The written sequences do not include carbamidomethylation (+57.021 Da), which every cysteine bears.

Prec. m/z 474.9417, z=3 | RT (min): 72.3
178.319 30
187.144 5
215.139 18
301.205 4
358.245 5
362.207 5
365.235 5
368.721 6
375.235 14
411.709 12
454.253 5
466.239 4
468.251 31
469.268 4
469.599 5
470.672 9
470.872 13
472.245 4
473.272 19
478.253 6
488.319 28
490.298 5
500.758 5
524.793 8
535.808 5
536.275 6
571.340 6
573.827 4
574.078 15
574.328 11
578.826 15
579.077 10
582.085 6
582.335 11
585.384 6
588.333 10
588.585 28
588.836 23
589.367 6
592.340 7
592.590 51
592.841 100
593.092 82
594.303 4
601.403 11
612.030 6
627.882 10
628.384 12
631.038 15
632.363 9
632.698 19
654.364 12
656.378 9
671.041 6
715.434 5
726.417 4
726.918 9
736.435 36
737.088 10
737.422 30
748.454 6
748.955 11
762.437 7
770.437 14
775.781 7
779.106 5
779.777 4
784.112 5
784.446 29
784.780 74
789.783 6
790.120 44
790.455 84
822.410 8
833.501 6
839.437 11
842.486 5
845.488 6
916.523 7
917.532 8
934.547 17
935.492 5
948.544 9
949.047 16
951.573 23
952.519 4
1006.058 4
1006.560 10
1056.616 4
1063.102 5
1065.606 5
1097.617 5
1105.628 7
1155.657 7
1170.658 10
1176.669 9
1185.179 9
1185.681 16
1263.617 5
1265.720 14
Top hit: VHNLTEQLISLR
How sure: firm
Modifications: none
Elemental formula: C62H107N19O19
Theoretical neutral mass: 1421.7991 Da
Error: +3.0 ppm
Bonds covered: 9 of 11
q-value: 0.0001
Observed mass: 1421.803 Da
Stretches of unproven order: L4-T5, S10-L11
Assigned peaks:
y5^2+	301.205
y6^2+	365.235
y3	375.235
b7^2+	411.709
b8^2+	468.251
prec-NH3^3+	469.268
prec-NH3^3+ isotope	469.599
y4	488.319
b9^2+	524.793
c5	582.335
z5	585.384
y5	601.403
z11^2+	654.364
b7	822.410
c7	839.437
z7	842.486
b8	935.492
c8	952.519
z9	1056.616
c9	1065.606
z10	1170.658
c11	1265.720

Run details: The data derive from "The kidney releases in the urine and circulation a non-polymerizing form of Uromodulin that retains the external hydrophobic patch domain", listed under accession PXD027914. The digesting enzyme was trypsin. Method used for fragmentation: EThcD.